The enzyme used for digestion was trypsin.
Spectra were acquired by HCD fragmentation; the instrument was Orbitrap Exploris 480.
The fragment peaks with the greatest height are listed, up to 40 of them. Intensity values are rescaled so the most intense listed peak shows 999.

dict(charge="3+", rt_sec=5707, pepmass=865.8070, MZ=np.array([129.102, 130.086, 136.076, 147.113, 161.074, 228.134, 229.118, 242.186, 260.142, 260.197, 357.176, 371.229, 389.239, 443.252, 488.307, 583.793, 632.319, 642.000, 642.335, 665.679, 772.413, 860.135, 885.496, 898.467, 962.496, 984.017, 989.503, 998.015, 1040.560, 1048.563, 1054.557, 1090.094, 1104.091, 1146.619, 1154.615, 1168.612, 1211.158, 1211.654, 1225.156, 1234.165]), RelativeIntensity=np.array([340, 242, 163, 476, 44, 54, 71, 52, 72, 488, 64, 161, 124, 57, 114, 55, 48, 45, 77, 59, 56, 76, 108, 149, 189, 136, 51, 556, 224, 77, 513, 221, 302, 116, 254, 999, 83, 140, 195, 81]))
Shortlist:
1) M(+57.02)VRTINLYYNNRTVQAIVELK [20%]
2) (+57.02)-MVRTINLYYNNRTVQAIVELK [10%]
The peaks do not settle the modification site.
Fragment assignments for the first candidate:
y1-H2O 129.10
y1-NH3 130.09
imm. Y 136.08
y1 147.11
a1 161.07
internal-IN 228.13
internal-VE 229.12
y2-H2O 242.19
a2 260.14
y2 260.20
y3-H2O 371.23
y3 389.24
b7 2+ 443.25
y4 488.31
b6 772.41
precursor-NH3 3+ 860.14
b7 885.50
b14 2+ 898.47
b15 2+ 962.50
b16-NH3 2+ 989.50
b16 2+ 998.02
b8 1048.56
b17 2+ 1054.56
b18 2+ 1104.09
b19 2+ 1168.61
b20 2+ 1225.16